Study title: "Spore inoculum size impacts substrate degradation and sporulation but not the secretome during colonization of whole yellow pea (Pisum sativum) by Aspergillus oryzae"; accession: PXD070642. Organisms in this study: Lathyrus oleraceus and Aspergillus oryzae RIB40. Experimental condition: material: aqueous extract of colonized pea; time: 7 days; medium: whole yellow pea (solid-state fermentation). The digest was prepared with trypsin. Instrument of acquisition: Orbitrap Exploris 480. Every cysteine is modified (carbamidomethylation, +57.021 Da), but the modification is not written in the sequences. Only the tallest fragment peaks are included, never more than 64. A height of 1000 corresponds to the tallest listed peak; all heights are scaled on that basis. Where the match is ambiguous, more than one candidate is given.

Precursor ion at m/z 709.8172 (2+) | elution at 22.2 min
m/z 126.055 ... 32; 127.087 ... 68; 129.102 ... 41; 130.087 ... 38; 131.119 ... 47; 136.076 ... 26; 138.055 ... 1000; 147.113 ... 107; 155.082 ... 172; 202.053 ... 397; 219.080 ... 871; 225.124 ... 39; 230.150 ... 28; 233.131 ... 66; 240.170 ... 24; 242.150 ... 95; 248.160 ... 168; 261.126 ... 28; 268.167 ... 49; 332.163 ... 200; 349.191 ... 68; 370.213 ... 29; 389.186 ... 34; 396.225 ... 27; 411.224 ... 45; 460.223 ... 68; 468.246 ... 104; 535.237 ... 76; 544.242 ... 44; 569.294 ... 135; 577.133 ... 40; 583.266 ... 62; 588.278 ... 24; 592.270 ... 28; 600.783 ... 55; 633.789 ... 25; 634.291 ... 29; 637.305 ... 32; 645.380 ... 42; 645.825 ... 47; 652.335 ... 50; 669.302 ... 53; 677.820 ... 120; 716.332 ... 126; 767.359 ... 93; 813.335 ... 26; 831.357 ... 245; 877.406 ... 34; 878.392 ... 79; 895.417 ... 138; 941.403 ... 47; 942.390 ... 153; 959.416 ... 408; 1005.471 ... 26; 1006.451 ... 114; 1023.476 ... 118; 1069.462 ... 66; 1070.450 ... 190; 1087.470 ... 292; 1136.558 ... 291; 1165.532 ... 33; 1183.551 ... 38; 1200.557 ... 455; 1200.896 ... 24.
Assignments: 147.113: y(1) +K, 248.160: y(2) +T, 411.224: y(3) +Y, 468.246: y(4) +G, 569.294: y(5) +T, 716.332: y(6) +M(ox), 831.357: y(7) +D, 959.416: y(8) +Q, 1087.470: y(9) +Q, 544.242: y(9) 2+, 1200.557: y(10) +L, 600.783: y(10) 2+, 219.080: b(2) +AM(ox), 332.163: b(3) +L, 460.223: b(4) +Q, 588.278: b(5) +Q, 129.102: y(1)-H2O, 130.087: y(1)-NH3, 230.150: y(2)-H2O, 652.335: y(6)-CH4SO, 767.359: y(7)-CH4SO, 895.417: y(8)-CH4SO, 941.403: y(8)-H2O, 942.390: y(8)-NH3, 1023.476: y(9)-CH4SO, 1069.462: y(9)-H2O, 1070.450: y(9)-NH3, 535.237: y(9)-H2O 2+, 1136.558: y(10)-CH4SO, 592.270: y(10)-NH3 2+, 155.082: b(2)-CH4SO, 268.167: b(3)-CH4SO, 396.225: b(4)-CH4SO, 677.820: prec-CH4SO 2+, 233.131: int(M(ox)L-CO), 242.150: int(LQ), 261.126: int(M(ox)L), 389.186: int(M(ox)LQ), 136.076: imm(Y)
Match: AM(ox)LQQDM(ox)TGYTK
Confidence: very strong
Modifications: oxidation on M2 and oxidation on M7 | Molecular formula: C58H95N15O22S2 | Theoretical neutral mass: 1417.6218 Da | Share of listed intensity explained: 69% | Backbone bonds with an ion: 10 of 11 | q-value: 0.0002 | Protein: Leucine aminopeptidase A (lapA, Q2U1F3) | Observed mass: 1417.620 Da